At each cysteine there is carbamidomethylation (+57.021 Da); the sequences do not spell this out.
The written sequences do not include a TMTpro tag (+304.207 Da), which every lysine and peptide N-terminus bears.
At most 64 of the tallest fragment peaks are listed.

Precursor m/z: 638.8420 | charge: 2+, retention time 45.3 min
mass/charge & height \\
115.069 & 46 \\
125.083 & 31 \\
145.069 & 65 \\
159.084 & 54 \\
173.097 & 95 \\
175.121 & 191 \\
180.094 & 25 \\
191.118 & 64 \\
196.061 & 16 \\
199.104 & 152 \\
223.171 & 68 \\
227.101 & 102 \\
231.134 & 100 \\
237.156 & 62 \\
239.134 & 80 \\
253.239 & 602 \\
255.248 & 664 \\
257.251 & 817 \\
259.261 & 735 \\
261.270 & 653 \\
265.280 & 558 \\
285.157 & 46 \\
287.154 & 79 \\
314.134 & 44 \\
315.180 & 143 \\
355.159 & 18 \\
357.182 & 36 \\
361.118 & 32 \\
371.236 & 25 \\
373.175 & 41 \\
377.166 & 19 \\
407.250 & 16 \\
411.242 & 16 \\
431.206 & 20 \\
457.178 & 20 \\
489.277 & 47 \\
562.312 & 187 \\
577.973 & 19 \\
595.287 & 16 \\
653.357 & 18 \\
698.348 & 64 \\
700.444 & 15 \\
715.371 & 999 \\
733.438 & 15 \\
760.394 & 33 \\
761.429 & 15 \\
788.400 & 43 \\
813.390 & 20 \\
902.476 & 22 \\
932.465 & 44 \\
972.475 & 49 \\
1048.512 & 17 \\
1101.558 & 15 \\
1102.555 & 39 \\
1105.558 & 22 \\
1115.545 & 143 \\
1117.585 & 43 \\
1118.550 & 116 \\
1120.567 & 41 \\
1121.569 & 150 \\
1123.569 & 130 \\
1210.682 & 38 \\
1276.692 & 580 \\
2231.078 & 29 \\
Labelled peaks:
m/z 175.121: y1 +R
m/z 489.277: y5
m/z 715.371: y7 +PE
m/z 562.312: b3 +AAD
m/z 788.400: b5 +PE
m/z 932.465: b7 +SG
m/z 1102.555: b9 +VA
m/z 698.348: y7-NH3
Best match: AADPESGVAR
Confidence in the match: fairly high, 90%
Chemical formula: C47[13C]7H90N14[15N]2O19 | Matched intensity: 19% | Cleavages seen: 4 of 9 | Residues the ladder does not order: A1-D3, P4-E5, S6-G7, V8-A9

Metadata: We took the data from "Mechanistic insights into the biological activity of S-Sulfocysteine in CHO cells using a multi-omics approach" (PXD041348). This sample is of Cricetulus griseus origin. Cleaved with trypsin. Data acquired on timsTOF Pro.